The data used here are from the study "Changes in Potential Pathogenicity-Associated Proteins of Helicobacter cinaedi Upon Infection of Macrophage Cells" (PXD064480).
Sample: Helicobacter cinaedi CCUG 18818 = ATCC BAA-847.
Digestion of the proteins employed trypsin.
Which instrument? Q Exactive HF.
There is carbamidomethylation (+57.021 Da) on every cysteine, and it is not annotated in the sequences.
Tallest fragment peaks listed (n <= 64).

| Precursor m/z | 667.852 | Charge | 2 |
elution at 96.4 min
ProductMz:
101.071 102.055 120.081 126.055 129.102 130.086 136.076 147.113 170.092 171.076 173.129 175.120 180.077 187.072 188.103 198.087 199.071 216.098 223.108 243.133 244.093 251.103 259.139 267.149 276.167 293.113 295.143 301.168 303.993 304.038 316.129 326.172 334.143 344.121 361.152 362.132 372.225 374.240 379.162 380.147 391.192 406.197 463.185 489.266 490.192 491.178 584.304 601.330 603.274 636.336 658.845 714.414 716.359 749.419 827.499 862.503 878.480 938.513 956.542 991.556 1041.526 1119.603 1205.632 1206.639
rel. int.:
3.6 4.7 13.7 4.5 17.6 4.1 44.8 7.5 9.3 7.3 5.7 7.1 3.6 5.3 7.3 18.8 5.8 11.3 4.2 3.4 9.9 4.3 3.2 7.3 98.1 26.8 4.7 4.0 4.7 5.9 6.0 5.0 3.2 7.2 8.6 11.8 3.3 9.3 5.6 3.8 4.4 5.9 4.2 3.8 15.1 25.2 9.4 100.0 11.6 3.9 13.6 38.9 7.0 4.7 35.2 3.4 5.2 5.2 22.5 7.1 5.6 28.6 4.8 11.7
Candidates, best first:
1) QSYELLPLDTR, probability 99%
Chemical formula: C59H95N15O20
Theoretical neutral mass: 1333.6878 Da
Cleavages seen: 9 of 10
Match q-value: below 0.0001
Measured neutral mass: 1333.689 Da
Residues the ladder does not order: P7-L8
Marked peaks: {"y5+": 601.33, "y2+": 276.17, "imm Y": 136.08, "y6+": 714.41, "y7+": 827.50, "y9+": 1119.60, "int(YE)": 293.11, "b4-NH3+": 491.18, "y8+": 956.54, "b2-H2O+": 198.09, "b4-H2O+": 490.19, "prec-H2O++": 658.85, "b3-NH3+": 362.13, "y10+": 1206.64, "b5-H2O+": 603.27, "b2+": 216.10, "y5-NH3+": 584.30, "b3-H2O+": 361.15, "a2+": 188.10, "y1+": 175.12, "b6-H2O+": 716.36, "int(YEL)": 406.20, "b2-NH3+": 199.07, "b9-H2O+": 1041.53, "b3+": 379.16, "int(PLD)": 326.17, "imm E": 102.06, "y3+": 391.19, "int(SY)": 251.10, "int(SY-CO)": 223.11, "y5++": 301.17, "int(SYE)": 380.15, "a1+": 101.07, "int(EL)": 243.13, "y2-NH3+": 259.14}